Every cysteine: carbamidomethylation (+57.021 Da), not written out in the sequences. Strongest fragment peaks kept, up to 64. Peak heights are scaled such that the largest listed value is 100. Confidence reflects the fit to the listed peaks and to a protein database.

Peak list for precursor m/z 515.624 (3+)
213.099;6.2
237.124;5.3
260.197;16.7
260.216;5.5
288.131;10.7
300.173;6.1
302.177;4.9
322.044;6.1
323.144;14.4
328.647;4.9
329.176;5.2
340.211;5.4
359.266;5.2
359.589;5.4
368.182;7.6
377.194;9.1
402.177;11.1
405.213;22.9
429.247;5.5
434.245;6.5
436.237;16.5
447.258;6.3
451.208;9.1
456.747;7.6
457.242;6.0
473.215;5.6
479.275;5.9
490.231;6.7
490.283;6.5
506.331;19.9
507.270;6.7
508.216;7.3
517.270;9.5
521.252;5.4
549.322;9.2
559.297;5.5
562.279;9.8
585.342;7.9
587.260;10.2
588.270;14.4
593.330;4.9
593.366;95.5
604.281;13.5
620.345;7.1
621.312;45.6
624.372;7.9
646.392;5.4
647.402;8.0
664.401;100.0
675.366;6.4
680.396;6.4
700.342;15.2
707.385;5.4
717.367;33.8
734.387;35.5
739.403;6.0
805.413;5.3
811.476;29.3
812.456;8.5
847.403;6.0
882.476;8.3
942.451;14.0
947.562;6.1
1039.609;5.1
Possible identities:
#1 NAIHANLFASFVLK, 0.99
Elemental formula: C73H113N19O18 | Matched intensity: 60% | Backbone bonds with an ion: 10 of 13 | Neutral mass: 1543.850 Da | Order not shown by the fragments: N1-A2, I3-H4, L13-K14
Peak annotations:
213.099;6.2 (?)
237.124;5.3 (?)
260.197;16.7 (y2)
260.216;5.5 (?)
288.131;10.7 (?)
300.173;6.1 (?)
302.177;4.9 (?)
322.044;6.1 (?)
323.144;14.4 (HAN internal)
328.647;4.9 (?)
329.176;5.2 (?)
340.211;5.4 (?)
359.266;5.2 (y3)
359.589;5.4 (?)
368.182;7.6 (?)
377.194;9.1 (?)
402.177;11.1 (?)
405.213;22.9 (ASFV internal)
429.247;5.5 (?)
434.245;6.5 (?)
436.237;16.5 (b4)
447.258;6.3 (SFVL internal)
451.208;9.1 (?)
456.747;7.6 (?)
457.242;6.0 (?)
473.215;5.6 (?)
479.275;5.9 (a5)
490.231;6.7 (b5-NH3)
490.283;6.5 (?)
506.331;19.9 (y4)
507.270;6.7 (b5)
508.216;7.3 (?)
517.270;9.5 (?)
521.252;5.4 (?)
549.322;9.2 (?)
559.297;5.5 (?)
562.279;9.8 (?)
585.342;7.9 (?)
587.260;10.2 (?)
588.270;14.4 (?)
593.330;4.9 (?)
593.366;95.5 (y5)
604.281;13.5 (b6-NH3)
620.345;7.1 (?)
621.312;45.6 (b6)
624.372;7.9 (?)
646.392;5.4 (y6-H2O)
647.402;8.0 (?)
664.401;100.0 (y6)
675.366;6.4 (?)
680.396;6.4 (y12++)
700.342;15.2 (?)
707.385;5.4 (y13-NH3++)
717.367;33.8 (b7-NH3)
734.387;35.5 (b7)
739.403;6.0 (?)
805.413;5.3 (?)
811.476;29.3 (y7)
812.456;8.5 (?)
847.403;6.0 (?)
882.476;8.3 (?)
942.451;14.0 (?)
947.562;6.1 (?)
1039.609;5.1 (?)

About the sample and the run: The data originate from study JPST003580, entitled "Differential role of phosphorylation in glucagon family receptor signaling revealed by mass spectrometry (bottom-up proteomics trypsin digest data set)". Sampled organism(s): Homo sapiens. Recorded for this sample: strain: FreeStyle 293-F; material: cells; treatment: vehicle (DMSO); time: 10 min. The protease used was trypsin.